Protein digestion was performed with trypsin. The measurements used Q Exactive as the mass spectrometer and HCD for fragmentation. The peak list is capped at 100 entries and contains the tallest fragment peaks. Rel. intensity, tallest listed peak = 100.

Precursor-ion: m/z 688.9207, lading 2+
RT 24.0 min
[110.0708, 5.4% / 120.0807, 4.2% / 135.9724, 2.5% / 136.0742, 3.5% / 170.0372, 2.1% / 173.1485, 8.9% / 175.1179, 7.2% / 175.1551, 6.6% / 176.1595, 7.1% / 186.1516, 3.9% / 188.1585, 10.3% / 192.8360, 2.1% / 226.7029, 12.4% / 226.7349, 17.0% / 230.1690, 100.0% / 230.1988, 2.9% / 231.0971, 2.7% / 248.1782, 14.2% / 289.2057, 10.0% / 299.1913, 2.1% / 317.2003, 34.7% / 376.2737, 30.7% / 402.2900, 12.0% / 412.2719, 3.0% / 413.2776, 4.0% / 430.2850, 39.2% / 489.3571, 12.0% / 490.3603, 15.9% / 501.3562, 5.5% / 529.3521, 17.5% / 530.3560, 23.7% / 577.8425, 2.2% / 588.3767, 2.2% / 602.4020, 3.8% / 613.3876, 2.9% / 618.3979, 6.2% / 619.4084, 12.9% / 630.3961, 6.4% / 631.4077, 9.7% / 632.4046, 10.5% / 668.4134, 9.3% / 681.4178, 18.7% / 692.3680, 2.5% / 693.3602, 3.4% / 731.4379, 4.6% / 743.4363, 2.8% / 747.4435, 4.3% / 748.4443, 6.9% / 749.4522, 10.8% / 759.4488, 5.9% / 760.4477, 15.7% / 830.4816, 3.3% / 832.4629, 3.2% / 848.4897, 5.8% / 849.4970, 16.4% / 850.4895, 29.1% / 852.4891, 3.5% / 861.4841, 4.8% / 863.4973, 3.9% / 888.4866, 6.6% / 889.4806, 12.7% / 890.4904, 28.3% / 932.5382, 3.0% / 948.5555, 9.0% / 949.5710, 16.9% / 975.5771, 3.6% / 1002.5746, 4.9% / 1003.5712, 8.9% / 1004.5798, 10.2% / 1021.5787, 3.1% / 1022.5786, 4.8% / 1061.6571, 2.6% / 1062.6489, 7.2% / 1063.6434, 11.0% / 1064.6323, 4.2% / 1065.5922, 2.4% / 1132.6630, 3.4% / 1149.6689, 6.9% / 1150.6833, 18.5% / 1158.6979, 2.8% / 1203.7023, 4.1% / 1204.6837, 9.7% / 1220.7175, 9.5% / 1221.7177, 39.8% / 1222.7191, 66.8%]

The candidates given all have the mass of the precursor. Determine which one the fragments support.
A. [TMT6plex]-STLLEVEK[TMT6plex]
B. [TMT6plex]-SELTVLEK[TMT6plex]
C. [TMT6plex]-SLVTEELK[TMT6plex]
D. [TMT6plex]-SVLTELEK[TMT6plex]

C, i.e. [TMT6plex]-SLVTEELK[TMT6plex]. Ion types: b and y; matched: 2 for A, 4 for B, 11 for C and 8 for D.

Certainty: near certain, 99%
Peak identities:
cleaved tag 230.1690
a1 289.2057
b1 317.2003
y1 376.2737
a2 402.2900
b2-H2O 412.2719
b2 430.2850
y2 489.3571
a3 501.3562
b3 529.3521
a4 602.4020
y3 618.3979
b4 630.3961
a5 731.4379
y4 747.4435
b5 759.4488
y5-H2O 830.4816
y5 848.4897
b6 888.4866